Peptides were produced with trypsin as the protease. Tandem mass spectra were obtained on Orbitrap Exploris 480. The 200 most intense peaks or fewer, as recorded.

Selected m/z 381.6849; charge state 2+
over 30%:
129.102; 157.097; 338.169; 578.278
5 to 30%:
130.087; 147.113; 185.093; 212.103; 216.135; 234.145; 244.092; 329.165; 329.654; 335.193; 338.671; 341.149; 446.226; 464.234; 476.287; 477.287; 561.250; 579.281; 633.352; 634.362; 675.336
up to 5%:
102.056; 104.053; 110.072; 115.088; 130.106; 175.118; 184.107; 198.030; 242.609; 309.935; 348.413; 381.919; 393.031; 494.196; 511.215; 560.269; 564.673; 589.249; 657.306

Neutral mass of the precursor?
The value is 761.355 Da, the product of (m/z − 1.00728) and 2.

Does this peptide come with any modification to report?
No, there is none to report.

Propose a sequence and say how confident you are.
SPNETSK
Confidence in the match: high, 99%
Other candidates: none close

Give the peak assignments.
147.113: y1 | 234.145: y2 | 335.193: y3 | 464.234: y4 | 578.278: y5 | 675.336: y6 | 338.169: y6 2+ | 185.093: b2 | 129.102: y1-H2O | 130.087: y1-NH3 | 216.135: y2-H2O | 446.226: y4-H2O | 560.269: y5-H2O | 561.250: y5-NH3 | 329.165: y6-H2O 2+ | 329.654: y6-NH3 2+ | 511.215: b5-H2O | 157.097: a2 | 184.107: internal-PN-CO | 212.103: internal-PN | 244.092: internal-NE | 102.056: imm(E) | 130.106: y1-H2O iso1 | 338.671: y6 2+ iso1 | 579.281: y5 iso1

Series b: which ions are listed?
b2.

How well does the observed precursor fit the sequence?
That is an error of -0.4 ppm, since the calculated m/z is 381.6851.